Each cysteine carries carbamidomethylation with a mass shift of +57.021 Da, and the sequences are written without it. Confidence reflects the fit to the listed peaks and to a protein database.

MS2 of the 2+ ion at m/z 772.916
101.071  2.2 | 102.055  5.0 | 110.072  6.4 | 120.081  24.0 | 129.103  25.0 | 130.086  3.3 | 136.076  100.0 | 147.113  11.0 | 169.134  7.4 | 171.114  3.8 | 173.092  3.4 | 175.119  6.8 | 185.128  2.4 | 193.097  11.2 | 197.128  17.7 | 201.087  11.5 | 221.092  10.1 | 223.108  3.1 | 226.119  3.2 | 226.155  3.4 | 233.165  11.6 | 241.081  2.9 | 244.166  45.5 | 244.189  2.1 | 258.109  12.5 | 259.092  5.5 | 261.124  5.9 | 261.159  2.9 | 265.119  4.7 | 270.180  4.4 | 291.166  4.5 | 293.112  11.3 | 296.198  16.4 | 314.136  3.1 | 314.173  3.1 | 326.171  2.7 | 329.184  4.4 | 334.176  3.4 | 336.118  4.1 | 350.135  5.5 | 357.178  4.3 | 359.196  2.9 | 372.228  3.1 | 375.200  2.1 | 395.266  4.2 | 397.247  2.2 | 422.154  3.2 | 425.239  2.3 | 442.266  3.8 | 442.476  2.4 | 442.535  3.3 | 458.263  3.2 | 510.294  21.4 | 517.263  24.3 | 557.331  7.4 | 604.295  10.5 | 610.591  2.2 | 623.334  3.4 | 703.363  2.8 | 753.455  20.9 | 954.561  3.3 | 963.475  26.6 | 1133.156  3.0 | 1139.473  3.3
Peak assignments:
ion	m/z
y1 +K	147.113
y2 +P	244.166
y3 +D	359.196
y4 +V	458.263
y5 +V	557.331
y7 +PV	753.455
b2 +IG	171.114
b3 +Y	334.176
y1-H2O	129.103
y1-NH3	130.086
y2-H2O	226.155
internal PVV	296.198
internal VVD	314.173
internal GYE	350.135
internal PVVV	395.266
internal SLPV	397.247
internal YEE	422.154
internal PVVVD	510.294
imm(E)	102.055
imm(Y)	136.076
First choice: IGYEESLPVVVDPK - 99%
PTMs: none
Monoisotopic mass: 1543.8134 Da
Share of listed intensity explained: 50%
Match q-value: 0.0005
Neutral mass: 1543.817 Da

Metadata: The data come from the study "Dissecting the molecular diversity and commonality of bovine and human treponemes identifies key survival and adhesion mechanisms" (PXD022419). Sample details: material: cell pellet. Digested with trypsin. Run on Q Exactive.